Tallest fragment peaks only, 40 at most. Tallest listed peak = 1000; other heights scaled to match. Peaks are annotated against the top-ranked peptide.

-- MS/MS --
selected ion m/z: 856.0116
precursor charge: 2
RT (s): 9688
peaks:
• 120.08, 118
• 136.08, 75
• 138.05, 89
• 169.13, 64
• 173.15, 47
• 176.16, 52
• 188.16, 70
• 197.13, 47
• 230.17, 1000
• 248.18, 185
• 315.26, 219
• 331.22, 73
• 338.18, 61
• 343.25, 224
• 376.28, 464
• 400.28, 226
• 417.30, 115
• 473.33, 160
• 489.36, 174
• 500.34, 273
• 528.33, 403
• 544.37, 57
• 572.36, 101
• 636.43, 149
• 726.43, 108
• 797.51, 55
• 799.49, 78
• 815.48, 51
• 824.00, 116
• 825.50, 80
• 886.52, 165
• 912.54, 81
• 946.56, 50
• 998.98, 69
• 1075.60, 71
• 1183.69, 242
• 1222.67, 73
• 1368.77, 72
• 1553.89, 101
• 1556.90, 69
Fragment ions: y_1 (376.28), y_2 (489.36), y_3 (636.43), y_4 (799.49), y_5 (886.52), y_8 (1183.69), y_10 (1368.77), b_1 (343.25), b_2 (400.28), b_3 (528.33), b_5 (726.43), b_6 (825.50), b_7 (912.54), b_8 (1075.60), b_9 (1222.67), a_1 (315.26), a_3 (500.34), a_6 (797.51), imm. F (120.08), imm. Y (136.08), cleaved tag (230.17)
Likeliest peptide: (+229.16)-IGQPTVSYFLK(+229.16) (confident)
Formula: C76[13C]8H133N15[15N]2O20; Precursor mass error: -2.1 ppm; Cleavages seen: 9 of 10

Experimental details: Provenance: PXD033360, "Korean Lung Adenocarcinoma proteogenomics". The sample analysed here came from Homo sapiens. Sample details: material: lung tissue; clinical group: never-smoker lung adenocarcinoma without EGFR or ALK alteration; extract: tryptic peptides, high-pH reversed-phase fraction, global proteome; fraction: 1. The digesting enzyme was trypsin. Tandem mass spectra were obtained on Q Exactive by means of HCD fragmentation.